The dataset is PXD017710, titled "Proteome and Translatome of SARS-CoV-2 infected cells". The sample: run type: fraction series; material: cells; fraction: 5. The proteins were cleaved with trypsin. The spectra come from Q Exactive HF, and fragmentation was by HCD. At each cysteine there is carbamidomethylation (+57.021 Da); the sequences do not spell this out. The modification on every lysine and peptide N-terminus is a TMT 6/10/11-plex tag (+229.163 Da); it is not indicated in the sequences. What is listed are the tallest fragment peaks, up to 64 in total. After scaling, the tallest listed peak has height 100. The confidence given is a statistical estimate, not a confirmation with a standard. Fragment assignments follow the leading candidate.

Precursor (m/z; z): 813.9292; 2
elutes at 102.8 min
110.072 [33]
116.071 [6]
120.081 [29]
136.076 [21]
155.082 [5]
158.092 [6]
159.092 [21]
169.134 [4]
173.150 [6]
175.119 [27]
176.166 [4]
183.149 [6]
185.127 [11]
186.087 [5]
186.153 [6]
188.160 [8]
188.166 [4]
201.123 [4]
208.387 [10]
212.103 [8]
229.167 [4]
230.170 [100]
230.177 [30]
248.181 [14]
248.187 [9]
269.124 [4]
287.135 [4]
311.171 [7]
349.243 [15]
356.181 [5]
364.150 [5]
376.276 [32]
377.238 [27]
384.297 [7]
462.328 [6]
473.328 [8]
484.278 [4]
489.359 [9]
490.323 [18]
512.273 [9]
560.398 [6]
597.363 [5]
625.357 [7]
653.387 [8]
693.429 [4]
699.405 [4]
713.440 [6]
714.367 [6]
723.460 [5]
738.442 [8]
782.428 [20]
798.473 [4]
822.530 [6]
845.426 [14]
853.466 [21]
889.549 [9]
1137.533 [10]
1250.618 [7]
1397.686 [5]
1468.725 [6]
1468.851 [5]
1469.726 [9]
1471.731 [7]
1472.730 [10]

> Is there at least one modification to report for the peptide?
The answer is no.

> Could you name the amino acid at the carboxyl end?
Arginine, symbol R.

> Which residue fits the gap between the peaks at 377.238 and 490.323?
gap=113.085; residue=leucine or isoleucine (L/I); residue mass=113.084

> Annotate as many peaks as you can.
120.081 imm. F, 136.076 imm. Y, 158.092 y1-NH3, 159.092 imm. W, 175.119 y1, 230.170 cleaved tag, 287.135 y2-NH3, 349.243 a1, 364.150 int. YEA, 377.238 b1, 462.328 a2, 490.323 b2, 653.387 b3, 782.428 b4, 845.426 y7, 853.466 b5, 1137.533 y9, 1250.618 y10

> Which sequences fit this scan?
#1 FIYEAWQGVER, 0.99

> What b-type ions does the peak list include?
b1, b2, b3, b4 and b5.

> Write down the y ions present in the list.
y1, y7, y9 and y10.

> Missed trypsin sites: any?
Zero.